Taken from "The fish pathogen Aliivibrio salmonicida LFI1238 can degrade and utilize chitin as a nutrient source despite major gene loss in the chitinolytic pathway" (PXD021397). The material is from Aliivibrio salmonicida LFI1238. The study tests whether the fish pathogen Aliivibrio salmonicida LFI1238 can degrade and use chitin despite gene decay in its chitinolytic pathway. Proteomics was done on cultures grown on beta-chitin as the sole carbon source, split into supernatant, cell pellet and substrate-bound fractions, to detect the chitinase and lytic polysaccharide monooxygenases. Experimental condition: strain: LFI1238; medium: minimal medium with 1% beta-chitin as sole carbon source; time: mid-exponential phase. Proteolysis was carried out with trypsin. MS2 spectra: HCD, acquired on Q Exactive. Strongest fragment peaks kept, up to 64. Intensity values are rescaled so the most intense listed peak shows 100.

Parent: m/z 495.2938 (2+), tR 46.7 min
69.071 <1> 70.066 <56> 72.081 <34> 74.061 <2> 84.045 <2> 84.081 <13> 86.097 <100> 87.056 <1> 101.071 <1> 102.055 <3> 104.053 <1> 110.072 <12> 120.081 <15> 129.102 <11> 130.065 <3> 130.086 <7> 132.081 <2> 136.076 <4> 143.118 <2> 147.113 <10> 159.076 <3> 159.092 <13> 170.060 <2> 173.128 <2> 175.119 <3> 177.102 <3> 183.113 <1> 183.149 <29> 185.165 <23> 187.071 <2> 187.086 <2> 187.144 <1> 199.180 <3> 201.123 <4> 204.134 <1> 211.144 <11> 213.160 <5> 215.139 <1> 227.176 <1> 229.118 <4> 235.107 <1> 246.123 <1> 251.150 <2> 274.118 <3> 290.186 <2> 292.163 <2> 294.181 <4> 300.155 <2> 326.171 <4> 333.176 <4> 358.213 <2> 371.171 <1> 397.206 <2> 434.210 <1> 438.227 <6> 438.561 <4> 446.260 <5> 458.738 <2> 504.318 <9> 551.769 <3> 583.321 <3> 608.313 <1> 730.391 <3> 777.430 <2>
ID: VLSWPLFK [0.98]
Protein: Bifunctional aspartokinase/homoserine dehydrogenase (metL, B6EMM8) | Position in protein: 165-172 | Species: Aliivibrio salmonicida | Precursor neutral mass: 988.573 Da
Explained peaks: 70.07 [imm(P)]; 72.08 [imm(V)]; 84.08 [imm(K-NH3)]; 86.10 [imm(L/I)]; 120.08 [imm(F)]; 129.10 [y1-H2O]; 130.09 [y1-NH3]; 147.11 [y1]; 159.09 [imm(W)]; 173.13 [int. LS-CO]; 183.11 [int. LS-H2O]; 183.15 [int. PL-CO]; 185.17 [a2]; 201.12 [int. LS]; 211.14 [int. PL]; 213.16 [b2]; 246.12 [int. SW-CO]; 274.12 [int. SW]; 294.18 [y2]; 358.21 [int. PLF]; 371.17 [int. SWP]; 504.32 [y4]; 583.32 [b5]; 777.43 [y6]